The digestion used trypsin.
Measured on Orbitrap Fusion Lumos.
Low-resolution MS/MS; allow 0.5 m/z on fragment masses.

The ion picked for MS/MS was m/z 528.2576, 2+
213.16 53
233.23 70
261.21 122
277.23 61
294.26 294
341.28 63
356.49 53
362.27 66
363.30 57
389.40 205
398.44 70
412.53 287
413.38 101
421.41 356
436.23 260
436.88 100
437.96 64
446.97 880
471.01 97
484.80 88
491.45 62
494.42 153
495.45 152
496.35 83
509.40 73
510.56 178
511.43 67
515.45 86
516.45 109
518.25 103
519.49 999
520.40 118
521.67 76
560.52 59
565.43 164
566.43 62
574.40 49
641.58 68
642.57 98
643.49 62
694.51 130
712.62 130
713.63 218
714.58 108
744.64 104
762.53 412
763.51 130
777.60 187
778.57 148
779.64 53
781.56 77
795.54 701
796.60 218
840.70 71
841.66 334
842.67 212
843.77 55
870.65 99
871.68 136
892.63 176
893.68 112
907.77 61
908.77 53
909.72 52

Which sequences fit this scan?
1. YPTEAAEFK (0.99)

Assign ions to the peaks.
mz,ion
519.49,precursor-H2O^2
446.97,y8^2
795.54,y7
762.53,b7
294.26,y2
796.60,y7 M+1
892.63,y8
565.43,y5
494.42,y4
694.51,y6
763.51,b7 M+1
261.21,b2
893.68,y8 M+1
233.23,a2
398.44,y7^2
362.27,b3
566.43,y5 M+1
491.45,b4
277.23,y2-NH3

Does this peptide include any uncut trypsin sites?
Count: 0.

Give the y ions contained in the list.
y2, y4, y5, y6, y7 and y8.

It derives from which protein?
transketolase (SELMODRAFT_161485, D8T6I4), residues 291 to 299; number of other genes with the same peptide: 1.

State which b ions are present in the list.
b2, b3, b4 and b7.